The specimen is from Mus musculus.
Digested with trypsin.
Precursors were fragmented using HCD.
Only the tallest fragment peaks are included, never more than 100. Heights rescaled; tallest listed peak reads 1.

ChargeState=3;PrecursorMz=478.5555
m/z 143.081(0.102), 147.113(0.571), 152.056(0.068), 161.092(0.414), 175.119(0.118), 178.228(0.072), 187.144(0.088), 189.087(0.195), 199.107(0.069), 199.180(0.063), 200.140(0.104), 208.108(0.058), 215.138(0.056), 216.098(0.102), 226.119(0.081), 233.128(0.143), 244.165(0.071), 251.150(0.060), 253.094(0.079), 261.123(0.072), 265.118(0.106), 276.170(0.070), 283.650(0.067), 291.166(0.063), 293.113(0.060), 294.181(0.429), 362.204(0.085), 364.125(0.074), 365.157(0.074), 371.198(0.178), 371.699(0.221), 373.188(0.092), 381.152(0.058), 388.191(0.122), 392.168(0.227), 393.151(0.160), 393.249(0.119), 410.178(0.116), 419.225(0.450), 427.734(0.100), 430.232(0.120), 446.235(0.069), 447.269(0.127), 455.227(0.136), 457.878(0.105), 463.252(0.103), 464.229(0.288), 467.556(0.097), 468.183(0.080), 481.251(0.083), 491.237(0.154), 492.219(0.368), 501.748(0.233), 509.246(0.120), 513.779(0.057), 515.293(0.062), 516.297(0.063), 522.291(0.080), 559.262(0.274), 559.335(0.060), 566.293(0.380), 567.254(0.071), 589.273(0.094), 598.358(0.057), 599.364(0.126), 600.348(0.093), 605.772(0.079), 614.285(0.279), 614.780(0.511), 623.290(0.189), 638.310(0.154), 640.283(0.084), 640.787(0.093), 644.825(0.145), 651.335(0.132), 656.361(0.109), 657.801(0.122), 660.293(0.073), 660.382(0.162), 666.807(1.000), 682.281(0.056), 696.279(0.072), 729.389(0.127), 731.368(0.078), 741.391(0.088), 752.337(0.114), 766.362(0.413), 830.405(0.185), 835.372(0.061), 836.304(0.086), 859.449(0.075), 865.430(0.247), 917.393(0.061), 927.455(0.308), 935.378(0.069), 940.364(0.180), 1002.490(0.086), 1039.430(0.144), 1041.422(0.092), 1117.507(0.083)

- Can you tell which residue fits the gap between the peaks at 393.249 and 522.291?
  With a residue mass of 129.043, glutamate (E) matches the gap of 129.042.

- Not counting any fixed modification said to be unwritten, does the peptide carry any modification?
  No, there is none to report.

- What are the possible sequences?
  {"TSQDHVDEEVFK": "almost certain, 99%"}

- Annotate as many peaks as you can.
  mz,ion
666.807,y11^2+
147.113,y1
614.780,y10-NH3^2+
294.181,y2
161.092,a2
766.362,y6
614.285,y10-H2O^2+
559.262,y9^2+
865.430,y7
501.748,y8^2+
392.168,b7^2+
189.087,b2
623.290,y10^2+
651.335,y5
657.801,y11-H2O^2+
393.249,y3
1002.490,y8
1117.507,y9
468.183,int SQDH
522.291,y4
276.170,y2-H2O
381.152,int QDH

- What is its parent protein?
  Serine/threonine-protein kinase RIO1 (Riok1, Q922Q2), residues 414 to 425.